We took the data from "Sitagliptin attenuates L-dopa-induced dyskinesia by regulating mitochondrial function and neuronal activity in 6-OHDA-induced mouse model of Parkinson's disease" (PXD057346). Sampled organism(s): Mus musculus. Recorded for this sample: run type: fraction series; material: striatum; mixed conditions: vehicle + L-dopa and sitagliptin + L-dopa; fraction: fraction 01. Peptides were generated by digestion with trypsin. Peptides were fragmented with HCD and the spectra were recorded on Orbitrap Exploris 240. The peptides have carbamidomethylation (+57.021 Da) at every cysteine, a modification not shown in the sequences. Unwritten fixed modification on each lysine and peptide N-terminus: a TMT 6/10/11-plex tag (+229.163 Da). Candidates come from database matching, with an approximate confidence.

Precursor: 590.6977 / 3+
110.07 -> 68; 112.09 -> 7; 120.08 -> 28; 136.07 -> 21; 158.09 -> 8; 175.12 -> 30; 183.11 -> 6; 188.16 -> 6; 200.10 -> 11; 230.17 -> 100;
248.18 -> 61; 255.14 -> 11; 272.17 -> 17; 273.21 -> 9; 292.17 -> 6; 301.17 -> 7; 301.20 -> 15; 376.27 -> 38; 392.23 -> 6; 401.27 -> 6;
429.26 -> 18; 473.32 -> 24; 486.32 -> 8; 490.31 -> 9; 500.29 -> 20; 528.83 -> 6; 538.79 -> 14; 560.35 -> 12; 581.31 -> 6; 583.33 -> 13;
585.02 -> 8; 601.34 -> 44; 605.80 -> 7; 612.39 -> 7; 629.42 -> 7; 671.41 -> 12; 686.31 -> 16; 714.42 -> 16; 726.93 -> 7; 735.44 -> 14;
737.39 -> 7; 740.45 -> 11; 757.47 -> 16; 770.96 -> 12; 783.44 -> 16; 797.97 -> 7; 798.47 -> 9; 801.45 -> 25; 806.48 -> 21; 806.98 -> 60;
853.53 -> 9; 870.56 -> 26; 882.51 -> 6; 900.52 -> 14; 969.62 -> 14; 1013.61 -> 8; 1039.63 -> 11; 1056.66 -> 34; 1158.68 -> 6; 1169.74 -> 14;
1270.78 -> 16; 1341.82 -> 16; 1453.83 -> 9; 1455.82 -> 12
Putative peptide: AQATISVLQKPR
How sure: 0.99
Other candidates: none
Modified residues: only the fixed ones | Formula: C73[13C]8H142N20[15N]2O21 | Intensity explained: 57% | Backbone bonds with an ion: 11 of 11 | From protein: Neuroplastin (Nptn, P97300) | Position in protein: 138-149
Assignments:
175.12,y1
272.17,y2
629.42,y3
757.47,y4
870.56,y5
969.62,y6
1056.66,y7
528.83,y7++
1169.74,y8
1270.78,y9
1341.82,y10
671.41,y10++
735.44,y11++
301.20,b1
429.26,b2
500.29,b3
601.34,b4
714.42,b5
801.45,b6
900.52,b7
1013.61,b8
158.09,y1-NH3
255.14,y2-NH3
612.39,y3-NH3
740.45,y4-NH3
853.53,y5-NH3
1039.63,y7-NH3
726.93,y11-NH3++
583.33,b4-H2O
783.44,b6-H2O
882.51,b7-H2O
273.21,a1
401.27,a2
585.02,p-NH3+++
200.10,int(QA)
486.32,int(QK)
112.09,imm R-NH3
230.17,tag ion